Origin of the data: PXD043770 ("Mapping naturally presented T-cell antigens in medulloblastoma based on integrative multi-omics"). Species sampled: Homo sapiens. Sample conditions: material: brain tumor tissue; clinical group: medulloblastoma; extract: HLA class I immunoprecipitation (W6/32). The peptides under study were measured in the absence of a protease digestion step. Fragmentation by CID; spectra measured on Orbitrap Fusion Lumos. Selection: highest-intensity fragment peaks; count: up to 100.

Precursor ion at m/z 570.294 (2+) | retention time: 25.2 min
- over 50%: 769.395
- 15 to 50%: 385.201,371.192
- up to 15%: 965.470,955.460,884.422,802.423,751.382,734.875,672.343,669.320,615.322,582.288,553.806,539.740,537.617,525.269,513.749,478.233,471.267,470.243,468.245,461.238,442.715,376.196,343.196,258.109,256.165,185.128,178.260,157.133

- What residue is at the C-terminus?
  It is arginine (R).

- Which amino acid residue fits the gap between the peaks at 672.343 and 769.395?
  Gap: 97.052 | Match: proline (P) | Residue mass: 97.053

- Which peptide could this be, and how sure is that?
  * LAADPGGSPAQR (very strong)

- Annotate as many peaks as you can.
  471.267 = y4+, 615.322 = y6+, 672.343 = y7+, 769.395 = y8+, 385.201 = y8++, 884.422 = y9+, 442.715 = y9++, 955.460 = y10+, 478.233 = y10++, 513.749 = y11++, 185.128 = b2+, 256.165 = b3+, 371.192 = b4+, 468.245 = b5+, 525.269 = b6+, 582.288 = b7+, 669.320 = b8+, 965.470 = b11+, 751.382 = y8-H2O+, 376.196 = y8-H2O++, 157.133 = a2+, 343.196 = a4+, 258.109 = int AAD